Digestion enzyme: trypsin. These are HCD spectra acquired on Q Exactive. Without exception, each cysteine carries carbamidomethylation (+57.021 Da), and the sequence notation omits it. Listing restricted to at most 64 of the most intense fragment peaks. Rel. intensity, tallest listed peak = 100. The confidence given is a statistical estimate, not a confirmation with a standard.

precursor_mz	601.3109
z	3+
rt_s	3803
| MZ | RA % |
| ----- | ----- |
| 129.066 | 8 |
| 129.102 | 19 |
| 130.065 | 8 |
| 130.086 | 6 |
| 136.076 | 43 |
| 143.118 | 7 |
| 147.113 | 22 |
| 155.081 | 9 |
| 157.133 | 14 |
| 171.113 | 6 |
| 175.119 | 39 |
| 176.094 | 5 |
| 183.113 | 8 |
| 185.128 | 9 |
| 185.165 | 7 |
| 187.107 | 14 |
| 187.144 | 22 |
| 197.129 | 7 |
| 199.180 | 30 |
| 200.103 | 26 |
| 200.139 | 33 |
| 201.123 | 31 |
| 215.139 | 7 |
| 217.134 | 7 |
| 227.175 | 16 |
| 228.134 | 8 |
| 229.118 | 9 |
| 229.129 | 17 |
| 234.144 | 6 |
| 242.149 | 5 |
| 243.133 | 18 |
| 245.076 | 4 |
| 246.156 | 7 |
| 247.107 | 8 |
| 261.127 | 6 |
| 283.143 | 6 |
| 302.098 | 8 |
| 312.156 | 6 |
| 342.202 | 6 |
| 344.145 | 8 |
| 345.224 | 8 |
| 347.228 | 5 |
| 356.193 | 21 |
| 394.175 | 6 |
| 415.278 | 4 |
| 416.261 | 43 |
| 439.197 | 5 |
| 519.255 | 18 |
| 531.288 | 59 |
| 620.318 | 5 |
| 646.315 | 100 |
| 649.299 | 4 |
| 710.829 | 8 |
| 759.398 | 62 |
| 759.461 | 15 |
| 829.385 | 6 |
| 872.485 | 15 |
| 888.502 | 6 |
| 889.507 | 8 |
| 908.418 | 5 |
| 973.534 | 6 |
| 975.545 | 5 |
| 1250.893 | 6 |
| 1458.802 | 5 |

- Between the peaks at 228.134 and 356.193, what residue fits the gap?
  The separation is 128.059, consistent with glutamine (Q) at residue mass 128.059.

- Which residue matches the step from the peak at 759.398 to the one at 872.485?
  The observed gap, 113.087, agrees with the residue mass of leucine or isoleucine (L/I), 113.084.

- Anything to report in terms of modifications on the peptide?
  No modification to report.

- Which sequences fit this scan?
  NLQYFYTLIDDAVAR [0.99]

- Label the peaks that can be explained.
  136.076 → immonium Y
143.118 → int AV-CO
171.113 → int AV
175.119 → y1
187.144 → int TL-CO
197.129 → int TL-H2O
199.180 → int LI-CO
200.139 → a2
201.123 → int ID-CO
215.139 → int TL
227.175 → int LI
228.134 → b2
229.118 → int ID
229.129 → y2-NH3
242.149 → int LQ
246.156 → y2
302.098 → int DDA
342.202 → int LID
344.145 → int IDD
345.224 → y3
356.193 → b3
416.261 → y4
439.197 → int QYF
519.255 → b4
531.288 → y5
646.315 → y6
649.299 → b5-NH3
759.398 → y7
829.385 → b6
872.485 → y8
973.534 → y9

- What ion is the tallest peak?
  The ion y6 gives the peak at m/z 646.315; it corresponds to the last 6 residues (DDAVAR), charge 1+.

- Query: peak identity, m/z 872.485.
  Peak at m/z 872.485, assigned y8: the last 8 residues (LIDDAVAR), charge 1+.

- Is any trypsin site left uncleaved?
  There are none.